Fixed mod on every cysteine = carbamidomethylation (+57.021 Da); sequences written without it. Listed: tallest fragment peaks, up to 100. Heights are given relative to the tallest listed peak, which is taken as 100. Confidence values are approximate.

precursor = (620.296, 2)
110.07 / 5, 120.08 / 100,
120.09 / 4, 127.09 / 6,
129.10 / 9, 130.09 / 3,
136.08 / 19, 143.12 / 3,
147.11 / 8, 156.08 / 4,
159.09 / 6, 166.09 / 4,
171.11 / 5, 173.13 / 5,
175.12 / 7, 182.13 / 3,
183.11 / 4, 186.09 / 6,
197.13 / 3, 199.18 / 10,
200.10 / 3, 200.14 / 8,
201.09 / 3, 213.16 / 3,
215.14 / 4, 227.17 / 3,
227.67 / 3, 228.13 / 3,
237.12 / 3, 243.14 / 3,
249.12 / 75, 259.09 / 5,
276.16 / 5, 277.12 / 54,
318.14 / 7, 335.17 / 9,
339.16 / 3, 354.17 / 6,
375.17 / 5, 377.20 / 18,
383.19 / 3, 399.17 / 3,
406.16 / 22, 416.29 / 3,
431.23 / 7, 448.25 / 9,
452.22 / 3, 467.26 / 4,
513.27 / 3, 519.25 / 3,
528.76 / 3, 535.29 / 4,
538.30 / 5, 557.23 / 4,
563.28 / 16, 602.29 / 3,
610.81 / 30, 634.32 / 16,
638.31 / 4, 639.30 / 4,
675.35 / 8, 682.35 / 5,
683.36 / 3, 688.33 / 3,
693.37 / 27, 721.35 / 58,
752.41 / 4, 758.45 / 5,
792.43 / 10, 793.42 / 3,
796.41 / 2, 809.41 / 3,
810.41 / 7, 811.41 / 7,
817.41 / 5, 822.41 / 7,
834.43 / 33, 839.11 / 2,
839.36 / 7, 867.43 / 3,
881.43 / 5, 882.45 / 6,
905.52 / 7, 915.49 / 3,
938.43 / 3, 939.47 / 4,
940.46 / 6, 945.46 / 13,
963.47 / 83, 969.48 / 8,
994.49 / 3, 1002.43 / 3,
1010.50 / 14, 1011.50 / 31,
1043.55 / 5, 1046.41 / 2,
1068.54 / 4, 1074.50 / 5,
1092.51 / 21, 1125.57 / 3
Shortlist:
1) FEELSAWTEK, 99%
Calculated monoisotopic mass: 1238.5819 Da
Intensity explained: 55%
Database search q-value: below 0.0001
Protein: Optineurin (OPTN, Q96CV9)
Residues: 69-78
Taxon: Homo sapiens
Measured neutral mass: 1238.577 Da
Order not shown by the fragments: none
Peaks accounted for: imm(F) 120.08; y1-H2O 129.10; y1-NH3 130.09; y1 147.11; imm(W) 159.09; a2 249.12; int(EE) 259.09; y2 276.16; b2 277.12; y3 377.20; b3 406.16; b4 519.25; y4 563.28; y5 634.32; y6 721.35; y7-NH3 817.41; y7 834.43; y8-H2O 945.46; y8 963.47; y9-H2O 1074.50; y9 1092.51

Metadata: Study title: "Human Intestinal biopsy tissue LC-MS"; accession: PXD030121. Organism: Homo sapiens. The sample: material: colon biopsy tissue; clinical group: severe ulcerative colitis; treatment: none (no infliximab history). Digestion of the proteins employed trypsin. Tandem mass spectra were obtained on Orbitrap Exploris 480 by means of HCD fragmentation.